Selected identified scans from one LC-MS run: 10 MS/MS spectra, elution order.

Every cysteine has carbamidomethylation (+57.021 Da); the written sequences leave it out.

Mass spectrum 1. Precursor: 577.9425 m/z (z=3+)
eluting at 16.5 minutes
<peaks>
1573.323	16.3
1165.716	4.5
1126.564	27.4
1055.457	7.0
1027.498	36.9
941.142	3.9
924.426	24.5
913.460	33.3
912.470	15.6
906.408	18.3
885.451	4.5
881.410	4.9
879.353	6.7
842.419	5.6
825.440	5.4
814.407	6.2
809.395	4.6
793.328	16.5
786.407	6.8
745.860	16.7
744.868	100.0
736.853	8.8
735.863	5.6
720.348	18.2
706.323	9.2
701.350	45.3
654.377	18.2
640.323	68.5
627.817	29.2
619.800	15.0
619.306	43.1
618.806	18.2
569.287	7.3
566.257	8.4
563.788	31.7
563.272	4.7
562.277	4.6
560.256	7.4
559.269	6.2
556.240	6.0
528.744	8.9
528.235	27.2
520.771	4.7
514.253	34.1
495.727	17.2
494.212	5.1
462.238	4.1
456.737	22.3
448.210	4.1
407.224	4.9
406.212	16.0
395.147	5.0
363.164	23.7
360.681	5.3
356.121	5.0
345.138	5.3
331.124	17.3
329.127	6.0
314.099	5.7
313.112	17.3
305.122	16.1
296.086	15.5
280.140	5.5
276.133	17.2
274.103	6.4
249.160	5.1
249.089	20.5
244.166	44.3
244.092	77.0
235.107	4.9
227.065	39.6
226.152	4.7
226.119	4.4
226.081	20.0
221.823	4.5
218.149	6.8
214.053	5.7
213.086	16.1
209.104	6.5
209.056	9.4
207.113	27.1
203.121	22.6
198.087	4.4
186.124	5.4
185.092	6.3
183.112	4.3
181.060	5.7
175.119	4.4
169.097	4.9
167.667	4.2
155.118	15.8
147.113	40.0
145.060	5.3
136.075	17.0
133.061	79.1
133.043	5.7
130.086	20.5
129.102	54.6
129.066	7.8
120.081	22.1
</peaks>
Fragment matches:
147.113 → y_1
406.212 → y_3
640.323 → y_5
825.440 → y_7
912.470 → y_8
456.737 → y_8^2+
1027.498 → y_9
514.253 → y_9^2+
1126.564 → y_10
563.788 → y_10^2+
627.817 → y_11^2+
701.350 → y_12^2+
744.868 → y_13^2+
244.092 → b_2
331.124 → b_3
129.102 → y_1-H2O
130.086 → y_1-NH3
618.806 → y_11-H2O^2+
619.306 → y_11-NH3^2+
735.863 → y_13-H2O^2+
226.081 → b_2-H2O
227.065 → b_2-NH3
313.112 → b_3-H2O
314.099 → b_3-NH3
145.060 → internal SG
186.124 → internal GK
207.113 → internal SF-CO
235.107 → internal SF
276.133 → internal FQ
363.164 → internal QSF
395.147 → internal PHC
462.238 → internal SFQV
120.081 → Imm-F
133.043 → Imm-C(cam)
Assignment: DQSFQVDSGKPHCVK
Probability correct: 0.99
Order not shown by the fragments: D1-Q2, G9-K10, P11-H12, C13-V14

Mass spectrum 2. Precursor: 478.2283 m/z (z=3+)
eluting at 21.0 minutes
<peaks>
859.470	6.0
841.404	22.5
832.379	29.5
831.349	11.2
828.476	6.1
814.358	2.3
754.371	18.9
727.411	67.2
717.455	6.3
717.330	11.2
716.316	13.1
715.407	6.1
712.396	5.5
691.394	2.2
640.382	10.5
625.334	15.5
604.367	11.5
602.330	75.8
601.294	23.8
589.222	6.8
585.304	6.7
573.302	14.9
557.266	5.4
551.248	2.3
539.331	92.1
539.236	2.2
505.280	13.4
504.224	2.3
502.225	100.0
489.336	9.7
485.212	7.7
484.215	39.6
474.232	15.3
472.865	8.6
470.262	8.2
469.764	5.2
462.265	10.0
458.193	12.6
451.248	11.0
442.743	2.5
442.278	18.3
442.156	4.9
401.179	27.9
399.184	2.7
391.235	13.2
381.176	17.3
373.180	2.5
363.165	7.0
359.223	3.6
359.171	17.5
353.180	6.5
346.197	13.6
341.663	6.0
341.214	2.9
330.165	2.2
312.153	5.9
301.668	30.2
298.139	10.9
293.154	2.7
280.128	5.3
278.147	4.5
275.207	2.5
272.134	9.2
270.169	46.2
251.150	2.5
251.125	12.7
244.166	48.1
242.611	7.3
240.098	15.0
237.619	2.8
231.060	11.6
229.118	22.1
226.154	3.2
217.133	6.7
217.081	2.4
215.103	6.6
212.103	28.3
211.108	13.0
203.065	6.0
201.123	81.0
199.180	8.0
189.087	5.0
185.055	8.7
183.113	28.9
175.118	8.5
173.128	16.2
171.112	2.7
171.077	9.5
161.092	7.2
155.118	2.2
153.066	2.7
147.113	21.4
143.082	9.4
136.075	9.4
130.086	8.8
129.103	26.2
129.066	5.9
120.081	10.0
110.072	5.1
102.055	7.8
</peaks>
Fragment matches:
147.113 → y_1
244.166 → y_2
391.235 → y_3
505.280 → y_4
602.330 → y_5
301.668 → y_5^2+
832.379 → y_7
272.134 → b_2
401.179 → b_3
502.225 → b_4
601.294 → b_5
716.316 → b_6
831.349 → b_7
129.103 → y_1-H2O
130.086 → y_1-NH3
226.154 → y_2-H2O
585.304 → y_5-NH3
293.154 → y_5-NH3^2+
484.215 → b_4-H2O
242.611 → b_4-H2O^2+
373.180 → a_3
474.232 → a_4
573.302 → a_5
359.171 → internal PNF
442.156 → internal DDPN
102.055 → Imm-E
120.081 → Imm-F
Assignment: RDETVDDPNFPK
Probability correct: 0.99
Order not shown by the fragments: R1-D2
Probably co-isolated: LSEYSSLR (2+), giving y_1 175.118, b_2 201.123, b_3 330.165, y_4 462.265, y_5 625.334, y_6 754.371, y_7 841.404

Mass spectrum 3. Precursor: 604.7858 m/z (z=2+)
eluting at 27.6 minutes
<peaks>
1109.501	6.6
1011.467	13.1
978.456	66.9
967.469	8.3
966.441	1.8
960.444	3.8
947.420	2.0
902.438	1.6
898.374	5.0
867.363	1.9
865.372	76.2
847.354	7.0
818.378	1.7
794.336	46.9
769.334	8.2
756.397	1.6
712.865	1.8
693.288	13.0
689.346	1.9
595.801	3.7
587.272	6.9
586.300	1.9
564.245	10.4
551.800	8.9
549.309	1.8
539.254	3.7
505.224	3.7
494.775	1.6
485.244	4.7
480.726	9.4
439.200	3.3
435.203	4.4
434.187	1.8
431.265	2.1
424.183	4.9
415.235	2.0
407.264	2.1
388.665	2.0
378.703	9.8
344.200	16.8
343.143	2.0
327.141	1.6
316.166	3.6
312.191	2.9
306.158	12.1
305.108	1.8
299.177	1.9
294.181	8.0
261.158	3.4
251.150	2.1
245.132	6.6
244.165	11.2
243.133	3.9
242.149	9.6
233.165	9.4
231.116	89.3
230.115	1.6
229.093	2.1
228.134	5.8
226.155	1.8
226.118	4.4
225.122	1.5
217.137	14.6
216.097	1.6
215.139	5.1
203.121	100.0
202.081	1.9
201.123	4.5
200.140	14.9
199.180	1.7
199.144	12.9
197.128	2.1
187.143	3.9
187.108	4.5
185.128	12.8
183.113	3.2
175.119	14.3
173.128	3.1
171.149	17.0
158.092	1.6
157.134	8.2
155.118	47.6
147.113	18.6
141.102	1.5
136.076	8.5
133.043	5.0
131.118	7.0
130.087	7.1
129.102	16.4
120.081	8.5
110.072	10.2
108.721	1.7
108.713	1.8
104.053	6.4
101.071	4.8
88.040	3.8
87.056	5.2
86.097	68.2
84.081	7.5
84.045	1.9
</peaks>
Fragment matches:
175.119 → y_1
306.158 → y_2
435.203 → y_3
564.245 → y_4
693.288 → y_5
794.336 → y_6
865.372 → y_7
978.456 → y_8
1109.501 → y_9
231.116 → b_2
344.200 → b_3
415.235 → b_4
158.092 → y_1-NH3
388.665 → y_6-H2O^2+
847.354 → y_7-H2O
424.183 → y_7-H2O^2+
960.444 → y_8-H2O
480.726 → y_8-H2O^2+
203.121 → a_2
157.134 → internal IA-CO
185.128 → internal IA
217.137 → internal MI-CO
245.132 → internal MI
316.166 → internal MIA
84.045 → Imm-E-H2O
86.097 → Imm-L/I
104.053 → Imm-M
Assignment: VMIATEEEMR
Probability correct: 0.99
Order not shown by the fragments: none
Probably co-isolated: VVLEYTADDGK (2+), giving y_1 147.113, b_2 199.144, y_4 434.187, y_5 505.224, y_7 769.334, y_8 898.374, y_9 1011.467

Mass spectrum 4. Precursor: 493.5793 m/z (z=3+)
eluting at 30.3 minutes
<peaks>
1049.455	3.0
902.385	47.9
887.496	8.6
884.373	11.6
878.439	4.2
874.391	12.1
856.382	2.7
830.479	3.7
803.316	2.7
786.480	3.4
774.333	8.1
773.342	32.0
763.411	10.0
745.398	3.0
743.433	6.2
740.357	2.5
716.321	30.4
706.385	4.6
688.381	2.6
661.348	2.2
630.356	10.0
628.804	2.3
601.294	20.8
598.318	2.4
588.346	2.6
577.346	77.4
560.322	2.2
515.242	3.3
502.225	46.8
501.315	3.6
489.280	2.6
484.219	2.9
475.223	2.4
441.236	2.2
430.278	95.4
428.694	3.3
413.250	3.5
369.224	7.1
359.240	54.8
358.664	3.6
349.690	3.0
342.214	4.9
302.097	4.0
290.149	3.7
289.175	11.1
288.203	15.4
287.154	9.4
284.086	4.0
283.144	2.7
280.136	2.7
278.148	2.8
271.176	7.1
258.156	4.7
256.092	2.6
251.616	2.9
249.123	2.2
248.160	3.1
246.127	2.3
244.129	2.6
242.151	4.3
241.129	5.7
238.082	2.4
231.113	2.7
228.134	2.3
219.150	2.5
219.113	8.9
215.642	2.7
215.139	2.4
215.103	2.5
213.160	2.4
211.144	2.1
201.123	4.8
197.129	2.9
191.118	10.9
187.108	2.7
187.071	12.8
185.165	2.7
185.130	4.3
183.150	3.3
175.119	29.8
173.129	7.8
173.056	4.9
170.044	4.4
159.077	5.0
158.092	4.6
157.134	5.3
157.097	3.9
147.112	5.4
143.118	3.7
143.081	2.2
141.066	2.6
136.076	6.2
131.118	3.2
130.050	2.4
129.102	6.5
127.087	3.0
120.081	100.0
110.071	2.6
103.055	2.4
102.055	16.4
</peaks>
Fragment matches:
175.119 → y_1
288.203 → y_2
359.240 → y_3
430.278 → y_4
215.642 → y_4^2+
577.346 → y_5
289.175 → y_5^2+
706.385 → y_6
763.411 → y_7
878.439 → y_8
258.156 → b_2
502.225 → b_4
251.616 → b_4^2+
601.294 → b_5
716.321 → b_6
358.664 → b_6^2+
773.342 → b_7
902.385 → b_8
1049.455 → b_9
158.092 → y_1-NH3
271.176 → y_2-NH3
342.214 → y_3-NH3
413.250 → y_4-NH3
560.322 → y_5-NH3
688.381 → y_6-H2O
745.398 → y_7-H2O
241.129 → b_2-NH3
484.219 → b_4-H2O
884.373 → b_8-H2O
874.391 → a_8
143.081 → internal AA
157.134 → internal AL-CO
159.077 → internal GE-CO
173.056 → internal DG
185.130 → internal AL
187.071 → internal GE
187.108 → internal DV-CO
191.118 → internal FA-CO
215.103 → internal DV
219.113 → internal FA
284.086 → internal DGE-H2O
290.149 → internal FAA
302.097 → internal DGE
102.055 → Imm-E
120.081 → Imm-F
Assignment: TREDVDGEFAALR
Probability correct: 0.99
Order not shown by the fragments: T1-R2, E3-D4

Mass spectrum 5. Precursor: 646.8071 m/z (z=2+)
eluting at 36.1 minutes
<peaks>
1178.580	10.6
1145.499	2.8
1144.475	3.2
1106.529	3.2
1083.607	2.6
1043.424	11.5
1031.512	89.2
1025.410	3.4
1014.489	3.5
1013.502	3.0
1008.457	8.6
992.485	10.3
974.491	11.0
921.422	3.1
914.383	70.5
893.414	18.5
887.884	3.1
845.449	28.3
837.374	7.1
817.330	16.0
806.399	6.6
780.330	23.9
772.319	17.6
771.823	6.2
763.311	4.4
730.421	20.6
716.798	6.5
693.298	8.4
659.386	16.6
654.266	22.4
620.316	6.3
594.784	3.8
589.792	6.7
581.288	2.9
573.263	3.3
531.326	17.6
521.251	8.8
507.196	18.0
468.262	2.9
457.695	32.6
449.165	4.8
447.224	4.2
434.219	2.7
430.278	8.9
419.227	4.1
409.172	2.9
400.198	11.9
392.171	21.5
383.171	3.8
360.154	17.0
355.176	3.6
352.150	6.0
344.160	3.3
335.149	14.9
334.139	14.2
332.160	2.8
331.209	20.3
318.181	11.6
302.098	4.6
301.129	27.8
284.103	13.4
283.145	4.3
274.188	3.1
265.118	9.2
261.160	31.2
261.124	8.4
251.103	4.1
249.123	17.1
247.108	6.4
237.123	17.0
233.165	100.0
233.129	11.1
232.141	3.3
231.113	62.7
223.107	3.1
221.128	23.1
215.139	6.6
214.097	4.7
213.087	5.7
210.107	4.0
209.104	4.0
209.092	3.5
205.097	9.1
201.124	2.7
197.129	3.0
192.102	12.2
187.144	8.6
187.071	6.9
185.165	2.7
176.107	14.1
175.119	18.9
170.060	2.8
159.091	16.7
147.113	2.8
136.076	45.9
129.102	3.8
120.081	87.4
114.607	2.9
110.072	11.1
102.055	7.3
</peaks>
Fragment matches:
175.119 → y_1
335.149 → y_2
693.298 → y_6
780.330 → y_7
893.414 → y_8
992.485 → y_9
1106.529 → y_10
301.129 → b_2
400.198 → b_3
763.311 → y_7-NH3
284.103 → b_2-NH3
383.171 → b_3-NH3
159.091 → Imm-W
Assignment: WNVISGSVDCR
Probability correct: 0.90
Order not shown by the fragments: G6-D9
Probably co-isolated: FTEPYFDCGR (2+), giving y_2 232.141, b_2 249.123, y_3 392.171, y_4 507.196, y_5 654.266, y_6 817.330, y_7 914.383, y_8 1043.424, y_9 1144.475

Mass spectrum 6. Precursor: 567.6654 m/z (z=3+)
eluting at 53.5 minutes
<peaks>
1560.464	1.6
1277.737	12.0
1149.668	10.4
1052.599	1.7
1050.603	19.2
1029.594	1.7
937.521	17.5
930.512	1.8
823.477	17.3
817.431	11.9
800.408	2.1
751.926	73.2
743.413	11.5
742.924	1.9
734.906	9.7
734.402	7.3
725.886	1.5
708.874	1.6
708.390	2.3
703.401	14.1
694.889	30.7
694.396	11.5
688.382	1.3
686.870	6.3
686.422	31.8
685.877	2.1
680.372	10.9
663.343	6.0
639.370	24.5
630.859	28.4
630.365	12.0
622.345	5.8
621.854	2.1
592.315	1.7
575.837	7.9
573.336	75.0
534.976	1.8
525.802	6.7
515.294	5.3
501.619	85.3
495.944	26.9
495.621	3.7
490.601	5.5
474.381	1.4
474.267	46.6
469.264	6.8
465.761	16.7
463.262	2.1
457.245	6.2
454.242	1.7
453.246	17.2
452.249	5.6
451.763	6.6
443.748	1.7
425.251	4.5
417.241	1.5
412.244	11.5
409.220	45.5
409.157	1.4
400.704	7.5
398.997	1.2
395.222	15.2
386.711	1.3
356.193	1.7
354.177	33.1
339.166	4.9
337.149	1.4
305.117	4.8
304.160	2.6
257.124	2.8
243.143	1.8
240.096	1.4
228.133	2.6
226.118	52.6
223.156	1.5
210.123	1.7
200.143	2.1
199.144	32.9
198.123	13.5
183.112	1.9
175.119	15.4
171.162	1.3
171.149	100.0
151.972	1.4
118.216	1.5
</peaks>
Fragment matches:
175.119 → y_1
304.160 → y_2
417.241 → y_3
474.267 → y_4
573.336 → y_5
686.422 → y_6
823.477 → y_7
412.244 → y_7^2+
937.521 → y_8
469.264 → y_8^2+
1050.603 → y_9
525.802 → y_9^2+
1149.668 → y_10
1277.737 → y_11
639.370 → y_11^2+
703.401 → y_12^2+
751.926 → y_13^2+
501.619 → y_13^3+
199.144 → b_2
457.245 → y_4-NH3
630.365 → y_11-H2O^2+
630.859 → y_11-NH3^2+
694.396 → y_12-H2O^2+
694.889 → y_12-NH3^2+
742.924 → y_13-H2O^2+
743.413 → y_13-NH3^2+
171.149 → a_2
198.123 → internal PQ-CO
226.118 → internal PQ
228.133 → internal QV
257.124 → internal QQ
354.177 → internal PQQ
356.193 → internal QQV
453.246 → internal VPQQ
680.372 → internal PQQVLN
Assignment: VVPQQVLNHLVGLER
Probability correct: 0.99
Order not shown by the fragments: none

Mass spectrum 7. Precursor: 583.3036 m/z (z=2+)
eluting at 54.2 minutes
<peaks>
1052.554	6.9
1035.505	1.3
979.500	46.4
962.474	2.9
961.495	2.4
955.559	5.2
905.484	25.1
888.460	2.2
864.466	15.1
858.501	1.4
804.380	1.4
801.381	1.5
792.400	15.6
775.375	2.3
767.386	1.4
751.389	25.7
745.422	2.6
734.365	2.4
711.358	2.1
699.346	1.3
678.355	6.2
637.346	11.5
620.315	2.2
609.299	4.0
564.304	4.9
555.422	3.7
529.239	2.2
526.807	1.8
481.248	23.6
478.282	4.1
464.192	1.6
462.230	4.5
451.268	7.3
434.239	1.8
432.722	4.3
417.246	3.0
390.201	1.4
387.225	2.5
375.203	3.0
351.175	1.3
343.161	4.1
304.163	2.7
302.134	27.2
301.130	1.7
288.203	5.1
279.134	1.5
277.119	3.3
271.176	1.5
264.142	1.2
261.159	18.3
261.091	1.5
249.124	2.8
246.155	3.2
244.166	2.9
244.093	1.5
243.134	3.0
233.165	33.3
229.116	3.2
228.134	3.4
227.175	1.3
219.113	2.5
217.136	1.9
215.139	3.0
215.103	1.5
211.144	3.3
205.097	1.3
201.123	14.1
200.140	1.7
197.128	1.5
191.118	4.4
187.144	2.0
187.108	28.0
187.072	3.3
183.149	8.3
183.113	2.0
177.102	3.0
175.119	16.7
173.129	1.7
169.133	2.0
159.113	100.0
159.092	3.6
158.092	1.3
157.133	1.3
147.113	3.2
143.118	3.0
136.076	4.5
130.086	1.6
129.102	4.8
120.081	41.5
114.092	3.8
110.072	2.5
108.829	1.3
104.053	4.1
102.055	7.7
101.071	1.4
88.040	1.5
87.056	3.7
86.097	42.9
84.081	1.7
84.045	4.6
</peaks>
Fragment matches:
175.119 → y_1
288.203 → y_2
451.268 → y_3
637.346 → y_4
751.389 → y_5
864.466 → y_6
979.500 → y_7
187.108 → b_2
302.134 → b_3
158.092 → y_1-NH3
271.176 → y_2-NH3
434.239 → y_3-NH3
620.315 → y_4-NH3
734.365 → y_5-NH3
961.495 → y_7-H2O
962.474 → y_7-NH3
481.248 → y_7-H2O^2+
159.113 → a_2
200.140 → internal IN-CO
215.103 → internal VD
228.134 → internal IN
301.130 → internal NW
343.161 → internal DIN
464.192 → internal NWY
529.239 → internal DINW
86.097 → Imm-L/I
87.056 → Imm-N
88.040 → Imm-D
136.076 → Imm-Y
159.092 → Imm-W
Assignment: SVDINWYLR
Probability correct: 0.99
Order not shown by the fragments: S1-V2

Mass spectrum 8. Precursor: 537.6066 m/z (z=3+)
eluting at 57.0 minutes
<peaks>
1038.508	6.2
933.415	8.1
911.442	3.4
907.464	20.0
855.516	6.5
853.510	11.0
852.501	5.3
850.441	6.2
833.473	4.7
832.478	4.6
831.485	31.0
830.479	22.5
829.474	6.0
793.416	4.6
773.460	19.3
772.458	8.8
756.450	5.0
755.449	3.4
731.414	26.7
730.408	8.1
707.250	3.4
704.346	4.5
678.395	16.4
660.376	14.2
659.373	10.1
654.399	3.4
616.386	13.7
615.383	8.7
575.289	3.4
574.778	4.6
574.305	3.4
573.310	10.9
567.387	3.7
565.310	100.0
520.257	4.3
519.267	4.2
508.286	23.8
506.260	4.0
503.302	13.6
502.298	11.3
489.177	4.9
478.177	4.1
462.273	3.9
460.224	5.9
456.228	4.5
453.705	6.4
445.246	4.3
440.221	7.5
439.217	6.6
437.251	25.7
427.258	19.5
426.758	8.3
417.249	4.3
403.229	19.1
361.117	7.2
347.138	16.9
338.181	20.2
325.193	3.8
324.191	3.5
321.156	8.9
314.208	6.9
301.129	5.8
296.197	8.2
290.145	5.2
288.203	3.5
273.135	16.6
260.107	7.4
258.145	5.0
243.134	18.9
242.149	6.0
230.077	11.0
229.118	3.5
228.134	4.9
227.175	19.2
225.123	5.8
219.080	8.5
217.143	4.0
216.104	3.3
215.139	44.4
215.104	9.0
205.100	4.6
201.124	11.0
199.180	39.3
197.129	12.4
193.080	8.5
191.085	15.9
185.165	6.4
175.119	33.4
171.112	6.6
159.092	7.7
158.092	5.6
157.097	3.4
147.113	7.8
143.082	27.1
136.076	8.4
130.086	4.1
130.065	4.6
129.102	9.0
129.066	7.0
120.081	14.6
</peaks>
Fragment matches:
175.119 → y_1
338.181 → y_2
437.251 → y_3
508.286 → y_4
565.310 → y_5
678.395 → y_6
793.416 → y_7
850.441 → y_8
907.464 → y_9
1038.508 → y_10
227.175 → b_2
314.208 → b_3
445.246 → b_4
573.310 → b_5
704.346 → b_6
933.415 → b_9
158.092 → y_1-NH3
321.156 → y_2-NH3
574.778 → y_11-H2O^2+
296.197 → b_3-H2O
199.180 → a_2
228.134 → internal GAV
230.077 → internal GGD
242.149 → internal LGA
347.138 → internal SMQ
361.117 → internal MGGD
460.224 → internal ISMQ
478.177 → internal SMQM
136.076 → Imm-Y
Assignment: IISMQMGGDLGAVYR
Probability correct: 0.99
Order not shown by the fragments: none
Probably co-isolated: EIVDLVLDR (2+), giving b_2 243.134, y_2 290.145, y_3 403.229, y_4 502.298, y_5 615.383, y_6 730.408, y_7 829.474

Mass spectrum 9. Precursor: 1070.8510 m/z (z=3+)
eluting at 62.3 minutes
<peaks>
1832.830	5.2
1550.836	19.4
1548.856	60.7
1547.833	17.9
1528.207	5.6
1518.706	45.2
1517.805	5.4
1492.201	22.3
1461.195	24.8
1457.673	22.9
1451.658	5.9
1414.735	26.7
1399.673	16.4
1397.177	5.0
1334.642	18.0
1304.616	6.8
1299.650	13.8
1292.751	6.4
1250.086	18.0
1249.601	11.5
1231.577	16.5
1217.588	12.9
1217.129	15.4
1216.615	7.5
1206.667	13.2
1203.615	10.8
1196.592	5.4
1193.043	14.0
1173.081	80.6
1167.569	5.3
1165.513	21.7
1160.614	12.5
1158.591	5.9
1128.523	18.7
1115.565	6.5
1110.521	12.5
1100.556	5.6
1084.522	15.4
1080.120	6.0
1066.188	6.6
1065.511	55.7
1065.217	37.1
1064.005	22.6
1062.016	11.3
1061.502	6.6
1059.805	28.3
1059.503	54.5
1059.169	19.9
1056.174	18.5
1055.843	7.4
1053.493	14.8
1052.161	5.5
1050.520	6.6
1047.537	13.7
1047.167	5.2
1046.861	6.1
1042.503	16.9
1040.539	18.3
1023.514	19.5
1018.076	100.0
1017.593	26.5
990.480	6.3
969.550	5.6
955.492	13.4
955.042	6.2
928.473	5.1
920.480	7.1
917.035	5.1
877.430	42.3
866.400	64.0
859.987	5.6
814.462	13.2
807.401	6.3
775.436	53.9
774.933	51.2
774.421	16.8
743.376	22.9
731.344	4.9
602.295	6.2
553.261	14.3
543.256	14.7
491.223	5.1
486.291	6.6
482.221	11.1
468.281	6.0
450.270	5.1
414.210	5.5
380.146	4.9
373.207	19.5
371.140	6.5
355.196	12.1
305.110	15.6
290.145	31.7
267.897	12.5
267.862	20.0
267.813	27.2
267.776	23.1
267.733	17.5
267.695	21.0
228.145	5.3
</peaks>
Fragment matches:
290.145 → y_2
866.400 → y_7
491.223 → y_8^2+
1165.513 → y_10
877.430 → y_15^2+
990.480 → y_17^2+
1064.005 → y_18^2+
1128.523 → y_19^2+
1193.043 → y_20^2+
1249.601 → y_21^2+
1334.642 → y_23^2+
1492.201 → y_26^2+
1047.167 → y_27^3+
228.145 → b_2
414.210 → b_4
543.256 → b_5
955.492 → b_9
1084.522 → b_10
1231.577 → b_11
1457.673 → b_13
1023.514 → b_18^2+
1115.565 → b_20^2+
1173.081 → b_21^2+
1461.195 → b_26^2+
1518.706 → b_27^2+
482.221 → y_8-H2O^2+
1451.658 → y_12-NH3
Assignment: ARGEEAVLEEFPEATIFRPSDVYGQEDR
Probability correct: 0.99
Order not shown by the fragments: G3-E4, A6-V7, P12-E13, A14-R18, P19-S20, V22-E26

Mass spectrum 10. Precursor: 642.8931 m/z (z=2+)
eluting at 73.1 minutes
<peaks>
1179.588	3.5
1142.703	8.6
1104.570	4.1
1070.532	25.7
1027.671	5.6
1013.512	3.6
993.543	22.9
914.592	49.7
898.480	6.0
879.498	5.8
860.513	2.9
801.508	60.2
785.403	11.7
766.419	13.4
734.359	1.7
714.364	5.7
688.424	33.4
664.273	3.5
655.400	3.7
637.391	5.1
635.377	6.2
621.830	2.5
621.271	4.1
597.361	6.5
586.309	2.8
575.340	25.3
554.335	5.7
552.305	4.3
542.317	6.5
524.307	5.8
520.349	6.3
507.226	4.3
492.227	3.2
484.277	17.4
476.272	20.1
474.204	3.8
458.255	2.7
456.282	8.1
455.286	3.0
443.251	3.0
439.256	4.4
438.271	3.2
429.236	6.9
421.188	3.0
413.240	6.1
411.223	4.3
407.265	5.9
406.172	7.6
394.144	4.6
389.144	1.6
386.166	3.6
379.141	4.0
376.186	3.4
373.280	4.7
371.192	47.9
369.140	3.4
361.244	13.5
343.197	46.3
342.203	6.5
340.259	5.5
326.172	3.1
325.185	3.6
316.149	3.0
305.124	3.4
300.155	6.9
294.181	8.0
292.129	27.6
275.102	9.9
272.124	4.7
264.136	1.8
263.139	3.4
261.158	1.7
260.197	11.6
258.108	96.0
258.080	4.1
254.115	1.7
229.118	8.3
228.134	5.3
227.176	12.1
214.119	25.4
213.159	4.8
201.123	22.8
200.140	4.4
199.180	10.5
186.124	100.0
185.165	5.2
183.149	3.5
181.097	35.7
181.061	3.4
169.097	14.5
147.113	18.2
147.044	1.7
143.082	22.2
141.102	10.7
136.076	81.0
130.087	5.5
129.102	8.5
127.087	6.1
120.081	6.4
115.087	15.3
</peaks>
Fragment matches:
147.113 → y_1
260.197 → y_2
361.244 → y_3
476.272 → y_4
575.340 → y_5
688.424 → y_6
801.508 → y_7
914.592 → y_8
1027.671 → y_9
1142.703 → y_10
143.082 → b_2
258.108 → b_3
371.192 → b_4
484.277 → b_5
597.361 → b_6
129.102 → y_1-H2O
130.087 → y_1-NH3
115.087 → a_2
343.197 → a_4
456.282 → a_5
300.155 → internal ADI
316.149 → internal VDT
340.259 → internal IIL
342.203 → internal DII
413.240 → internal ADII
429.236 → internal LVDT
455.286 → internal DIIL
Assignment: AADIILLVDTIK
Probability correct: 0.99
Order not shown by the fragments: none

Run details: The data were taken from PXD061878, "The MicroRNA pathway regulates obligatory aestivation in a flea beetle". Species sampled: Psylliodes chrysocephalus. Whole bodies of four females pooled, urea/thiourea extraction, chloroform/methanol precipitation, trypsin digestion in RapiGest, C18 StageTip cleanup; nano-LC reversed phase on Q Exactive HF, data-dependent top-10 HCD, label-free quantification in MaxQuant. The sample: material: whole body, adult females (pool of 4). Proteins were proteolysed with trypsin. How were the ions fragmented? By HCD.